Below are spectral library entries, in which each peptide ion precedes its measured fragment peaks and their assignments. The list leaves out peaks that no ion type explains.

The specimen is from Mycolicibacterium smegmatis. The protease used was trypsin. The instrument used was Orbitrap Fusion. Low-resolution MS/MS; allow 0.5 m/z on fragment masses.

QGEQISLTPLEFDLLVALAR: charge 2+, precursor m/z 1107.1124
169.14 30 <b2-NH3>, 175.16 37 <y1>, 297.10 30 <b3-H2O>, 298.18 34 <b3-NH3>, 315.14 84 <b3>
425.13 33 <b4-H2O>, 426.19 100 <b4-NH3>, 427.17 30 <b4-NH3 13C>, 430.26 28 <y4>, 443.07 31 <b4>
529.24 24 <y5>, 539.22 36 <b5-NH3>, 642.28 26 <y6>, 755.46 42 <y7>, 756.37 26 <b7>
1017.67 24 <y9>, 1356.82 91 <y12>
Assignment confidence: high, 99%

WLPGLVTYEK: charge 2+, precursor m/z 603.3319
129.12 35 <y1-H2O>, 136.09 24 <immonium Y>, 147.14 17 <y1>, 258.14 19 <y2-H2O>, 272.24 100 <a2>
300.17 24 <b2>, 439.19 23 <y3>, 453.92 74 <y8++>, 540.18 46 <y4>, 639.39 27 <y5>
906.50 97 <y8>, 907.49 25 <y8 13C>
Assignment confidence: high, 99%